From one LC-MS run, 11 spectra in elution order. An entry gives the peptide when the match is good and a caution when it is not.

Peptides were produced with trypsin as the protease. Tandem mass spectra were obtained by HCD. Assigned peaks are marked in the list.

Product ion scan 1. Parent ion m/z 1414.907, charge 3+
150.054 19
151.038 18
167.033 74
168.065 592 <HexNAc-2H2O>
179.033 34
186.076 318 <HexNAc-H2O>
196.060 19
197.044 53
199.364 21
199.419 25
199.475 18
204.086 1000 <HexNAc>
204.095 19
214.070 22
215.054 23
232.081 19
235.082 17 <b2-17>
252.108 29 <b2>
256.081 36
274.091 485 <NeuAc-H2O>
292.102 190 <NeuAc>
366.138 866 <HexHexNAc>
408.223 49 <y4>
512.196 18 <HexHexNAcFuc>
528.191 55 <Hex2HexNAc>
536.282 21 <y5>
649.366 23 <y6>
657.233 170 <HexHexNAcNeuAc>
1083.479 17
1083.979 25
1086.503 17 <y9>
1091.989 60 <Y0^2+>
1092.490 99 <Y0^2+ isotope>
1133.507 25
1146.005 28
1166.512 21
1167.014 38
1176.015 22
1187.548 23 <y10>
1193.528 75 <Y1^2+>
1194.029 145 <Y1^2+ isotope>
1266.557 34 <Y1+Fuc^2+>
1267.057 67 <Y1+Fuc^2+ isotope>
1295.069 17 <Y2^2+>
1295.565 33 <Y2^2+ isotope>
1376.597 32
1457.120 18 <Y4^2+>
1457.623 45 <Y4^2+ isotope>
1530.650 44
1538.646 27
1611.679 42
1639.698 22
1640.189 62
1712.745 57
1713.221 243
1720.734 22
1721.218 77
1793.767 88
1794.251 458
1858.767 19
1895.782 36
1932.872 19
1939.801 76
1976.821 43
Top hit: N[Glycan:HexNAc4Hex5Fuc1NeuAc1]HTC[Carbamidomethyl]NLQQTC[Carbamidomethyl]YNLQGGFK
Match probability: 90%
Competing matches: -
Share of listed intensity explained: 70%
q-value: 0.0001
Order taken from the database: N1-H2, T3-Q8, C10-N12, G15-K18

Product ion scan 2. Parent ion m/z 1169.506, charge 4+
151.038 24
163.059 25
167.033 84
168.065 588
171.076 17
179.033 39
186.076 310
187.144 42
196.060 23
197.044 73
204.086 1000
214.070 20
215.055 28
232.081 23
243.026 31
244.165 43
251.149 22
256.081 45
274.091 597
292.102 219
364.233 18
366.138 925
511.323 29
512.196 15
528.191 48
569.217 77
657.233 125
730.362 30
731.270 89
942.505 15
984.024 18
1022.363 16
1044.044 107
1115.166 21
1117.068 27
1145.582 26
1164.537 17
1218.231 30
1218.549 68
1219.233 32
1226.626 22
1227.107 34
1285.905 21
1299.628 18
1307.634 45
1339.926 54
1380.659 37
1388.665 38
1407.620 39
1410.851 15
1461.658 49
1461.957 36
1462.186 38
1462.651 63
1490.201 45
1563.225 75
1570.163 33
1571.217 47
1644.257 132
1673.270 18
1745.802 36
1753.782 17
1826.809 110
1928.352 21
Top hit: no peptide assigned

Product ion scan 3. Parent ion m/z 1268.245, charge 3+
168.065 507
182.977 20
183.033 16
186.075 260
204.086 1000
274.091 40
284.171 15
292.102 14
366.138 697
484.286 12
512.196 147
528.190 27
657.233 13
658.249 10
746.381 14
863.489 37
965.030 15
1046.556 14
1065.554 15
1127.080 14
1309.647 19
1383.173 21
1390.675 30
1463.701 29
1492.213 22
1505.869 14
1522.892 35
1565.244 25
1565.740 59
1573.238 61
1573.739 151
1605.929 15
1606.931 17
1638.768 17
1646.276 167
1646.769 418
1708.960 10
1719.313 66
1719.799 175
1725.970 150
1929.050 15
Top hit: unassigned

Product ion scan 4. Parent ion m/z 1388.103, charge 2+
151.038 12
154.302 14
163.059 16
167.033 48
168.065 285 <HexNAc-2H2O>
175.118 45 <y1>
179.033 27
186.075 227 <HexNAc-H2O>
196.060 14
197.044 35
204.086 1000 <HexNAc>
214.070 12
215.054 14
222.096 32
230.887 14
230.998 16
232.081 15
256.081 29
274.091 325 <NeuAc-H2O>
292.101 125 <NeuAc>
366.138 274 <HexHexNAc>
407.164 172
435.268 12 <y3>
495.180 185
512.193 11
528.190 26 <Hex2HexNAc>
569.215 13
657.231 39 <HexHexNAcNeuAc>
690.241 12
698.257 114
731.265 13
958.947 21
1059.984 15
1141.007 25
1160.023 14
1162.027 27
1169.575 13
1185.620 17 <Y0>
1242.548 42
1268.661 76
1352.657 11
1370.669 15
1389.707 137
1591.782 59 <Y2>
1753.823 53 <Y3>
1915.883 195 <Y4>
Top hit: SYNVTSVLFR plus an N-glycan near 1590 Da; its composition is open
Match probability: 90%
Competing matches: -

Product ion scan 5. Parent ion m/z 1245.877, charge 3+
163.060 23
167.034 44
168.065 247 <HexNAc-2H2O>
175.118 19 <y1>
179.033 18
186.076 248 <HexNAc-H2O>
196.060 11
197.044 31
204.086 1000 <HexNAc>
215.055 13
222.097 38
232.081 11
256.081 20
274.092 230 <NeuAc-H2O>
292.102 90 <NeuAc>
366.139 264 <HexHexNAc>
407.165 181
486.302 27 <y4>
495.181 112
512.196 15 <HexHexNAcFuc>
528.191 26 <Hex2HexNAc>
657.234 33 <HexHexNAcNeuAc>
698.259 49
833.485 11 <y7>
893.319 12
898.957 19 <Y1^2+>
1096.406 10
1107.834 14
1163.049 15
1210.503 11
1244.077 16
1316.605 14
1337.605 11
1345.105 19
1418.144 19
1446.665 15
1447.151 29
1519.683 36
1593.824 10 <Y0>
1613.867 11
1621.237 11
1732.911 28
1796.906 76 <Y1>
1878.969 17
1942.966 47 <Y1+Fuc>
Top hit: M[Oxidation]IEN[Glycan:HexNAc6Hex3Fuc1NeuAc1]GSLSFLPTLR
Match probability: 90%
Competing matches: -
Share of listed intensity explained: 74%
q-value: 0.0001
Order taken from the database: M1-L7, S8-L10, P11-L13

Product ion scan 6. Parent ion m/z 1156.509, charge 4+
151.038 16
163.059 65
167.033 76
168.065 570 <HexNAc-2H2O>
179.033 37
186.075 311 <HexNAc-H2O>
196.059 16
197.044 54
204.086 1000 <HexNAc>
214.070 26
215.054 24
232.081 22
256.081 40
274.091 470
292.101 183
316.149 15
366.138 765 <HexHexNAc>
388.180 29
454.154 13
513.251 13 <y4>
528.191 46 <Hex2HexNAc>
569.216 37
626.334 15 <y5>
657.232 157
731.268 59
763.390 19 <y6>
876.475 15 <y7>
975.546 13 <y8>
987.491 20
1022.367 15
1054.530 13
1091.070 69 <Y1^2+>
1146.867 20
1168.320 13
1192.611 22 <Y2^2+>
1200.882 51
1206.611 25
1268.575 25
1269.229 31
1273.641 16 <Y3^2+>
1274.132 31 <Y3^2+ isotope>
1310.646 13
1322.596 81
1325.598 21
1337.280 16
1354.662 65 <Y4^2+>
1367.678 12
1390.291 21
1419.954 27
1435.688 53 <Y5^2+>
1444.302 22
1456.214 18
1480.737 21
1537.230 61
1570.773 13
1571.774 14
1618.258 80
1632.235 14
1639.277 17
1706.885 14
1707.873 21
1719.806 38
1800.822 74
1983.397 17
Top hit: NSFNISNLLVLHLSHNR, glycosylated (about 2645 Da of glycan, composition uncertain)
Match probability: 90%
Competing matches: -

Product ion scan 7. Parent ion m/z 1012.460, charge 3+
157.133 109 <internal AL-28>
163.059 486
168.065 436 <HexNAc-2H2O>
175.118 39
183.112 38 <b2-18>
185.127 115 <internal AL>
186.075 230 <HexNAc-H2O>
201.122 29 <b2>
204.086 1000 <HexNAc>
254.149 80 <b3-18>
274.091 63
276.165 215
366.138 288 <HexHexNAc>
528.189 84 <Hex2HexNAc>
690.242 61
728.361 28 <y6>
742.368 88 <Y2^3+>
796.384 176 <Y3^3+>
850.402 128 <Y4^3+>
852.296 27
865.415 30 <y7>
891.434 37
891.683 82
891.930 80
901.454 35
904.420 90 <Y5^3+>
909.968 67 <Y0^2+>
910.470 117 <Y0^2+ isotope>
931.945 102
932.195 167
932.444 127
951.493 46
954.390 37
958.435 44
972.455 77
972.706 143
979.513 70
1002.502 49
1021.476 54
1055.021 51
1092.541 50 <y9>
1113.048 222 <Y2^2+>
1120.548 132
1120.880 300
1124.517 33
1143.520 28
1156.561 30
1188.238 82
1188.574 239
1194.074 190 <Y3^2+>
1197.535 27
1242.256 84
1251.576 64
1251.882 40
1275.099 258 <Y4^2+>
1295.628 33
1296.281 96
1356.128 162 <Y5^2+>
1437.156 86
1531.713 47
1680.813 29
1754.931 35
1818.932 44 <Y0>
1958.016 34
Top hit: LSALDNLLNHSSM[Oxidation]FLK plus an N-glycan near 1216 Da; its composition is open
Match probability: 90%
Competing matches: -

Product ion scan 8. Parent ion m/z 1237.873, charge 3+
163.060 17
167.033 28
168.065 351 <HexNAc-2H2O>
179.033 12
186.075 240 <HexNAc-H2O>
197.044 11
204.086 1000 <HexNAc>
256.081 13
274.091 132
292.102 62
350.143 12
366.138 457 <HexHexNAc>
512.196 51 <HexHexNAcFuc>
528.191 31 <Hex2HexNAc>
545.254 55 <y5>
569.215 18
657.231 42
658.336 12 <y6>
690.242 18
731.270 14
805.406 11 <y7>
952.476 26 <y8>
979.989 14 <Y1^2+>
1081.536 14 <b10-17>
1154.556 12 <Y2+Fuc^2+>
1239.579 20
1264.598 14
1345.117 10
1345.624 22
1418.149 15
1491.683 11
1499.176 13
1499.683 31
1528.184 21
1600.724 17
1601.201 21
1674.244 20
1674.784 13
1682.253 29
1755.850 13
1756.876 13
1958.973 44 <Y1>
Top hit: YLGNATAIFFLPDEGK with an N-glycan of about 1956 Da, composition not settled
Match probability: 90%
Competing matches: -

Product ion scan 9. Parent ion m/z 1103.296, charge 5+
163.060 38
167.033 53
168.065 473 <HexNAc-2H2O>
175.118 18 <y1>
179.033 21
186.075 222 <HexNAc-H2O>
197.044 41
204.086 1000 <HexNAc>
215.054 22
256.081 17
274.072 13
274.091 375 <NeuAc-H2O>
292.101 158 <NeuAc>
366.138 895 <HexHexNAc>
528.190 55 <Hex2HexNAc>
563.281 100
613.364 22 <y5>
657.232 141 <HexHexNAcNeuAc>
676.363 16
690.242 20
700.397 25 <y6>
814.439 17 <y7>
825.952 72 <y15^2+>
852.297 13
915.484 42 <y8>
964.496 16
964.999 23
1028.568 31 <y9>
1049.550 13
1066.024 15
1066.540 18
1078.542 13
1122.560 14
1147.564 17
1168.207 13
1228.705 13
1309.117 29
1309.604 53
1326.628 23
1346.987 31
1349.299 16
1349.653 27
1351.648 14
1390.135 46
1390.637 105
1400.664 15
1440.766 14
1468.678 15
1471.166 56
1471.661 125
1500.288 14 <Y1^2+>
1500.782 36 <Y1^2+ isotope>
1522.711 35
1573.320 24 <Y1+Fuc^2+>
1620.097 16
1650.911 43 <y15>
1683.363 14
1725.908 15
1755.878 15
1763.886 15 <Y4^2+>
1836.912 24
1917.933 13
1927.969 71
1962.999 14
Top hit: RSN[Glycan:HexNAc5Hex6Fuc1NeuAc2]YTPITNVPPEVTVLTNSPVELR
Match probability: 90%
Competing matches: -
Share of listed intensity explained: 74%
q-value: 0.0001
Order taken from the database: R1-V10, P11-V16, P21-L24

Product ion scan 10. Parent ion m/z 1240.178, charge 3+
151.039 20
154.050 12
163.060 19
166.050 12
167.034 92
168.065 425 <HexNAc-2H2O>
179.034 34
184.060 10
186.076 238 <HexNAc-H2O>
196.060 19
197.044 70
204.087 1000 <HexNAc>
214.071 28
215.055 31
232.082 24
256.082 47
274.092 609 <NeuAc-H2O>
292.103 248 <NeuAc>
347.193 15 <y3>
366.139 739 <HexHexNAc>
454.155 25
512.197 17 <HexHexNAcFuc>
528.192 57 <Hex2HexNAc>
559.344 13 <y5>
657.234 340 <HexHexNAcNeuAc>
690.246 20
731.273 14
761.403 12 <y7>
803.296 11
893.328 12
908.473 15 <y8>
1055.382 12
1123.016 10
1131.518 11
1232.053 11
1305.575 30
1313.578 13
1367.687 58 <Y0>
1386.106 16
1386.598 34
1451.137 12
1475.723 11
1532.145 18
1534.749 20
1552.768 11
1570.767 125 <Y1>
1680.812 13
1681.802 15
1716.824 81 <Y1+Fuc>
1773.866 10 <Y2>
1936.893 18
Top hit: N[Glycan:HexNAc4Hex5Fuc1NeuAc2]MTLFSDLVAEK
Match probability: 90%
Competing matches: -
Share of listed intensity explained: 84%
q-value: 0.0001
Order taken from the database: N1-L4, S6-D7, L8-V9, A10-K12

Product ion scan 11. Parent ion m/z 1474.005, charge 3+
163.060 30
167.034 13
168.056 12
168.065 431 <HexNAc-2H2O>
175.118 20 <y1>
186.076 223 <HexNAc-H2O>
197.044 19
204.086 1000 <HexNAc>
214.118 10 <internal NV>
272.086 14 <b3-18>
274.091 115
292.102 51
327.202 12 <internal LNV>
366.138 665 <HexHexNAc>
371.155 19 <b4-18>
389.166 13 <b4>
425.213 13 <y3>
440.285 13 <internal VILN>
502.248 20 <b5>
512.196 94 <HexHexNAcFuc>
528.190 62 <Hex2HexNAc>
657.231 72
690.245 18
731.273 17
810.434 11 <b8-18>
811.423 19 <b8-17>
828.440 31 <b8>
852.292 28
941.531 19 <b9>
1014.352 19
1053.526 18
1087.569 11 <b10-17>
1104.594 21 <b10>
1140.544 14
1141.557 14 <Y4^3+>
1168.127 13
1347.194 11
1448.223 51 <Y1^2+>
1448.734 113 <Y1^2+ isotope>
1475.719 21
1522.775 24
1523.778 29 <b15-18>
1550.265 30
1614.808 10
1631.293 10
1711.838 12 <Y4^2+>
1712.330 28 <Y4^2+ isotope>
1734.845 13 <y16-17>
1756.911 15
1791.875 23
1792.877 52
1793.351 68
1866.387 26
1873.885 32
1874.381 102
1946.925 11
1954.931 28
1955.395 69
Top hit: SDSVILNVLYGPDAPTISPLNTSYR, glycosylated (about 1728 Da of glycan, composition uncertain)
Match probability: 90%
Competing matches: -